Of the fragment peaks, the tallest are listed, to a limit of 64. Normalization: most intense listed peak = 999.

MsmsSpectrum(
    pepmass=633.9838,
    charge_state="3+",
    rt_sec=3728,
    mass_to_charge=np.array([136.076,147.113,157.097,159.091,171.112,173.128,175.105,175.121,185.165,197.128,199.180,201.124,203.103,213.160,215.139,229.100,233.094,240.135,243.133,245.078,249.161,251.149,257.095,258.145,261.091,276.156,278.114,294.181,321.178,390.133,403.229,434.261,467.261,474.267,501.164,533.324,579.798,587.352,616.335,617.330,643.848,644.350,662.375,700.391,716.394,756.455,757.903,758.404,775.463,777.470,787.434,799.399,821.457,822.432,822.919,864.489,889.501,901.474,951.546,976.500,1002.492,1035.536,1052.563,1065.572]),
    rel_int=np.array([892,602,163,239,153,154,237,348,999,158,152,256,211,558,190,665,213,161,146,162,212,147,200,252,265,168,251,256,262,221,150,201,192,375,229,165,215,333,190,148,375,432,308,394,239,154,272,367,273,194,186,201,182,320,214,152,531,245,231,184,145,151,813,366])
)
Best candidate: C[+39.9949]IEDIKRPGEWSGLEK [more likely than not, 75%]
Observed mass: 1898.930 Da
Peaks accounted for: 229.10 (a2); 147.11 (y1); 644.35 (y11++ M+1); 700.39 (y12++); 643.85 (y11++); 758.40 (y13++ M+1); 822.43 (y14++); 757.90 (y13++); 258.15 (y2-H2O); 159.09 (Imm-W); 501.16 (b4); 579.80 (y10++); 257.10 (b2); 276.16 (y2); 1002.49 (y9)

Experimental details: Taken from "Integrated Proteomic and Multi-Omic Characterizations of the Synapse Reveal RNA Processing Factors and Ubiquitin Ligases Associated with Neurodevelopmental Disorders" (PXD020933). Organisms in this study: Homo sapiens and Mus musculus. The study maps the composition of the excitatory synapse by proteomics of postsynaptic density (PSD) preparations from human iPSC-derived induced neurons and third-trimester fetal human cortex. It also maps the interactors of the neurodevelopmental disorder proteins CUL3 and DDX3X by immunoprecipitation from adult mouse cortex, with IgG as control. Sample details: strain: hiPSC-derived induced neurons; material: induced neurons; time: 3 weeks; extract: postsynaptic density fraction. The peptides result from digestion with trypsin. For these measurements the instrument was Q Exactive and fragmentation was done by HCD.